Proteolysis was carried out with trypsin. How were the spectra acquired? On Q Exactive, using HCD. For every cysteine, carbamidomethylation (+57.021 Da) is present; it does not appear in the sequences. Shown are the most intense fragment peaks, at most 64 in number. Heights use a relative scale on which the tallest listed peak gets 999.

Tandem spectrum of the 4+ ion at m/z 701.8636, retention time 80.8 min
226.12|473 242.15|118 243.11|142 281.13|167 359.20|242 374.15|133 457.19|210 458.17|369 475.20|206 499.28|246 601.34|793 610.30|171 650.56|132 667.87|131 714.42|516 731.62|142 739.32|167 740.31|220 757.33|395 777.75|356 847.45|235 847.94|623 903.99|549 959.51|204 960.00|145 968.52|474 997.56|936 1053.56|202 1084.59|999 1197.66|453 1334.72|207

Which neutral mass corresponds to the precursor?
2803.425 Da, calculated as (m/z − 1.00728) × 4.

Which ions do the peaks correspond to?
y3 +SPR 359.20
y4 +K[GG] 601.34
y5 +I 714.42
y7 +PW 997.56
y7(2+) 499.28
y8 +S 1084.59
y9 +L 1197.66
y10 +H 1334.72
y10(2+) 667.87
y13(2+) +MVE 847.45
y14(2+) +I 903.99
b2 +QN 243.11
b3 +M 374.15
b4 +T 475.20
b7 +PQG 757.33
y15-NH3(2+) 959.51
b4-H2O 457.19
b4-NH3 458.17
b7-H2O 739.32
b7-NH3 740.31
internal PQ 226.12
internal LQ 242.15

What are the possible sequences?
QNMTPQGLQIMVEHLSPWIK[GG]SPR
How sure: near certain, 99%
Lower-ranked matches: none in contention